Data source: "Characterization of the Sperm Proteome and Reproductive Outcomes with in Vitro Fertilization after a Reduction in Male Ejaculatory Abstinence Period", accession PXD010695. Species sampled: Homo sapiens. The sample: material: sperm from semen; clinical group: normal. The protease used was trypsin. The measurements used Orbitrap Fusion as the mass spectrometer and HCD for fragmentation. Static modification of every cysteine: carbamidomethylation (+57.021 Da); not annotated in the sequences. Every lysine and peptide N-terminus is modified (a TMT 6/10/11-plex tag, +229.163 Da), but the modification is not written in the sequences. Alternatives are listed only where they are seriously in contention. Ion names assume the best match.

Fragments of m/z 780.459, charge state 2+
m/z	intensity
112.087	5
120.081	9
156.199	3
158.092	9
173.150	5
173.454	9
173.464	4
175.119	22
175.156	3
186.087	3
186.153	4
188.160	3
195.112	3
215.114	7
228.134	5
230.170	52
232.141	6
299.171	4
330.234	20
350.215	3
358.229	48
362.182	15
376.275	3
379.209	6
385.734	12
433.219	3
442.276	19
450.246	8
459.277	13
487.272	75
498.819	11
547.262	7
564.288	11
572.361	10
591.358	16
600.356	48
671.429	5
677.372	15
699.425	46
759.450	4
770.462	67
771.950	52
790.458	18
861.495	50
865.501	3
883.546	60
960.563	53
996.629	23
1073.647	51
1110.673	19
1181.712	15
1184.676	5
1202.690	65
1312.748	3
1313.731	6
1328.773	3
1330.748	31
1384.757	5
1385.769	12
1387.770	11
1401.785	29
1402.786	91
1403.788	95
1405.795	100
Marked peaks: 175.119 y1, 232.141 y2, 379.209 y3, 450.246 y4, 564.288 y5, 677.372 y6, 790.458 y7, 861.495 y8, 960.563 y9, 1073.647 y10, 1202.690 y11, 358.229 b1, 487.272 b2, 600.356 b3, 699.425 b4, 770.462 b5, 883.546 b6, 996.629 b7, 1110.673 b8, 1181.712 b9, 1328.773 b10, 158.092 y1-NH3, 215.114 y2-NH3, 362.182 y3-NH3, 433.219 y4-NH3, 547.262 y5-NH3, 1184.676 y11-H2O, 330.234 a1, 459.277 a2, 572.361 a3, 671.429 a4, 771.950 precursor-NH3++, 186.087 internal NA, 228.134 internal LN, 299.171 internal LNA, 112.087 immonium R-NH3, 120.081 immonium F, 230.170 cleaved tag
Hits:
1) QEIVALLNAFGR (99%)
Molecular formula: C68[13C]4H119N18[15N]O19
Theoretical neutral mass: 1558.9034 Da
Intensity explained: 66%
Protein match: ERO1-like protein beta (ERO1B, Q86YB8)
Protein's organism: Homo sapiens
Order taken from the database: none